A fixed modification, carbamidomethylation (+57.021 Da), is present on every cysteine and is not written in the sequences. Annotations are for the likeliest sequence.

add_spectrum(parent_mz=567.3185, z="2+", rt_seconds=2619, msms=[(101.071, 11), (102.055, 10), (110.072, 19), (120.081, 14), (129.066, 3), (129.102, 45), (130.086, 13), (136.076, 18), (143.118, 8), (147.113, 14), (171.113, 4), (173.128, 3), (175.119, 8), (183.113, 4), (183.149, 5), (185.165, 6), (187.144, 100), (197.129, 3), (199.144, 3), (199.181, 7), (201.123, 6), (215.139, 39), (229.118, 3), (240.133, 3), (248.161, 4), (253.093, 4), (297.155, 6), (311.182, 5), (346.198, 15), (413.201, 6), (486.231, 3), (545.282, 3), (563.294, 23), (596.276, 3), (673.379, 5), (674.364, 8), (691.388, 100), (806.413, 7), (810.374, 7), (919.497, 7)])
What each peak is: 120.081 -> F immonium, 129.102 -> y1-H2O, 130.086 -> y1-NH3, 147.113 -> y1, 187.144 -> a2, 197.129 -> b2-H2O, 201.123 -> internal LD-CO, 215.139 -> b2, 229.118 -> internal LD, 311.182 -> internal PGR, 346.198 -> y6++, 545.282 -> internal PGRFS, 673.379 -> y6-H2O, 674.364 -> y6-NH3, 691.388 -> y6, 806.413 -> y7, 919.497 -> y8
Match: TLLDPGRFSK
Confidence in the match: 90%
Modified residues: none; Formula: C51H84N14O15; Bonds covered: 4 of 9; Protein's organism: Homo sapiens; Neutral mass: 1132.622 Da

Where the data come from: The sample was sourced from Homo sapiens. Sample conditions: material: peripheral blood mononuclear cells; treatment: inflammatory stimulation; extract: nuclear proteins; method: Q Exactive LC-MS/MS. Enzyme used for proteolysis: trypsin. The method of fragmentation was HCD.